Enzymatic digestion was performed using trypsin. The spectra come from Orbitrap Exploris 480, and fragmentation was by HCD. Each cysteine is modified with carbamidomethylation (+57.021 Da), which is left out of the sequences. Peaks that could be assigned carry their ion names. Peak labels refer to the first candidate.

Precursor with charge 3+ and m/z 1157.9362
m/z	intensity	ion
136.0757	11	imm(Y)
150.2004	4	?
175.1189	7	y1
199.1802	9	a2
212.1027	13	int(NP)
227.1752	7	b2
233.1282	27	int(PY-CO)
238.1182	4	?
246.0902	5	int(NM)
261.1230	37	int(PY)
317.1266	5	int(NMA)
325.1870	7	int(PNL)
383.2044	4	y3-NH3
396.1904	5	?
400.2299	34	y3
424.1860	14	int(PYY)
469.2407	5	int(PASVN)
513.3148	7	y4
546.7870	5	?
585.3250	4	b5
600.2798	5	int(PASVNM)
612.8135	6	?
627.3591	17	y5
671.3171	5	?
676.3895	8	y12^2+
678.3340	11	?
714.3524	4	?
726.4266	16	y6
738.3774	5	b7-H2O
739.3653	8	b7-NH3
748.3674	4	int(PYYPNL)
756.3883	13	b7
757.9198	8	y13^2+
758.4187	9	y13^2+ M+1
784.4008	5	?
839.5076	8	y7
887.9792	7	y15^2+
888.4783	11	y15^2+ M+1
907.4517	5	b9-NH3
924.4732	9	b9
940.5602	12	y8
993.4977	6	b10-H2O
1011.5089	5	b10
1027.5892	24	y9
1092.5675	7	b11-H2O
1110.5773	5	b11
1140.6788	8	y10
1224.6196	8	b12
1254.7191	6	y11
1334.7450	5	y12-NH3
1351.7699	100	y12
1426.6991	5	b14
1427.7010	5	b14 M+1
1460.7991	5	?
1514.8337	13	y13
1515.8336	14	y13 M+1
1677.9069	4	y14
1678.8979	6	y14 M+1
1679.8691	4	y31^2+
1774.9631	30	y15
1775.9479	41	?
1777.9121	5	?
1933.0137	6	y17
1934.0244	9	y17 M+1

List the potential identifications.
1) ILTEQGNPASVNMAIGTPYYPNLSTLVNLPQR (99%)

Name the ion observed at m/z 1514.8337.
The ion y13 gives the peak at m/z 1514.8337; it corresponds to the last 13 residues (YPNLSTLVNLPQR), charge 1+.

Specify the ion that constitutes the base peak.
m/z 1351.7699: y12, the last 12 residues (PNLSTLVNLPQR), charge 1+.

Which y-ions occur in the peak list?
y1, y3, y4, y5, y6, y7, y8, y9, y10, y11, y12, y13, y14, y15, y17 and y31.